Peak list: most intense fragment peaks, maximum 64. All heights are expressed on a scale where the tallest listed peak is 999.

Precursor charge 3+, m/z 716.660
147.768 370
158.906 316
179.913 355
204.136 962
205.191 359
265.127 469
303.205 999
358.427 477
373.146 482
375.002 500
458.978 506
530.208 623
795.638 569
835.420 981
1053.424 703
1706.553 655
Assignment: QFRTEM(ox)EDLM(ox)SSKDDVGK [uncertain]
Measured neutral mass: 2146.958 Da
What each peak is: y2 at 204.136, y3 at 303.205, y8 at 835.420, b8 at 1053.424

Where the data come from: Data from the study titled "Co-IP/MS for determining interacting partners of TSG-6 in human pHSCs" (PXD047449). The analysed material came from Homo sapiens. Sample conditions: material: primary hepatic stellate cells; treatment: vehicle (PBS); time: 2 h; extract: anti-His tag co-immunoprecipitation. Peptides were generated by digestion with trypsin. The instrument in this experiment was Orbitrap Fusion; ions were fragmented by HCD.